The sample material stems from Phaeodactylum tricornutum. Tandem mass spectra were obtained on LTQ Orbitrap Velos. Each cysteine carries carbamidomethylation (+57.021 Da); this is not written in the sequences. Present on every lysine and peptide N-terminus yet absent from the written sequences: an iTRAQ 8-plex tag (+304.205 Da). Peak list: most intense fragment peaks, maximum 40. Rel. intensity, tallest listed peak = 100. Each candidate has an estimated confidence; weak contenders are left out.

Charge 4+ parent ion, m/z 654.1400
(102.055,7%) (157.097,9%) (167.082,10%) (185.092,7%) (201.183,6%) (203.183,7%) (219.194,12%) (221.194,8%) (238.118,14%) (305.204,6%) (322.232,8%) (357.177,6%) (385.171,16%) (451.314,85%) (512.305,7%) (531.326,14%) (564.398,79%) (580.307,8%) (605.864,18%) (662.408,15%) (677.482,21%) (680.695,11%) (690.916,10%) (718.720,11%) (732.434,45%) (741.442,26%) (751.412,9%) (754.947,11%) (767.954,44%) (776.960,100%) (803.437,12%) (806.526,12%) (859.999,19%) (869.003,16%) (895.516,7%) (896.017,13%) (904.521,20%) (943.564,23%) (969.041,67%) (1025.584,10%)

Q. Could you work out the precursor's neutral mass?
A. The neutral mass is 2612.531 Da, from (m/z − 1.00728) × 4.

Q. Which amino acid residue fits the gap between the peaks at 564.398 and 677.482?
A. Taking the difference yields 113.084, in agreement with leucine or isoleucine (L/I), residue mass 113.084.

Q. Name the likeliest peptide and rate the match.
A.
1. FAGLIHPGLIGTAPSAELLK [very strong]

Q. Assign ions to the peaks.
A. [(102.055, "Imm-E"), (157.097, "internal PS-CO"), (167.082, "internal PS-H2O"), (185.092, "internal PS"), (357.177, "internal TAPS"), (385.171, "internal PSAE"), (451.314, "y1"), (531.326, "y7++"), (564.398, "y2"), (605.864, "b9++"), (662.408, "b10++"), (677.482, "y3"), (690.916, "b11++"), (732.434, "b12-H2O++"), (741.442, "b12++"), (767.954, "b13-H2O++"), (776.960, "b13++"), (859.999, "b15-H2O++"), (869.003, "b15++"), (895.516, "b16-H2O++"), (896.017, "y15-NH3++"), (904.521, "b16++"), (943.564, "b6"), (969.041, "b17++"), (1025.584, "b18++")]

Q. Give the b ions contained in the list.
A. b6, b9, b10, b11, b12, b13, b15, b16, b17 and b18.

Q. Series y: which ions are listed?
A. y1, y2, y3 and y7.

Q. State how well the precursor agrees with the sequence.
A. The theoretical value, m/z 654.1452, yields a relative error of -7.9 ppm.